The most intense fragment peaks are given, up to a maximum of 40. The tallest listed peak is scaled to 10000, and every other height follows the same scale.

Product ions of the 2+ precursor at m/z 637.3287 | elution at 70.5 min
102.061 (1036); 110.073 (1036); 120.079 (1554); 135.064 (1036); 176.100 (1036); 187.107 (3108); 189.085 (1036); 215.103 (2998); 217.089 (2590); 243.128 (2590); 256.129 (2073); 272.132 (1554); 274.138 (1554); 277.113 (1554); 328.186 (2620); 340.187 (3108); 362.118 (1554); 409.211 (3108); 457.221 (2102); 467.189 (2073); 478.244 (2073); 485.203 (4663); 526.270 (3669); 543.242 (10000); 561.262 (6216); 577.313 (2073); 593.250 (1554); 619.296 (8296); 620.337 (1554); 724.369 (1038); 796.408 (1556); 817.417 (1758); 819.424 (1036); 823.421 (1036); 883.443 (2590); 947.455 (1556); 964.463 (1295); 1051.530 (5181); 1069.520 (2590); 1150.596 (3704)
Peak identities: 187.11 [a(2)]; 215.10 [b(2)]; 274.14 [y(3)-H2O]; 328.19 [b(3)]; 340.19 [int(IEP)]; 457.22 [b(4)]; 478.24 [y(5)]; 796.41 [b(7)]; 817.42 [y(8)]; 883.44 [b(8)]; 1051.53 [b(10)-H2O]; 1069.52 [b(10)]; 1150.60 [b(11)-H2O]
Peptide call: DVIEPLESVSVS
Match probability: 0.99
Error: -1.6 ppm; Bond coverage: 6 of 11; Precursor neutral mass: 1272.643 Da; Cleavage: one end was not made by the enzyme; Order not shown by the fragments: D1-V2, P5-E7, V9-S10, V11-S12

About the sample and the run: Proteins were cut into peptides with trypsin. The data come from TripleTOF 5600.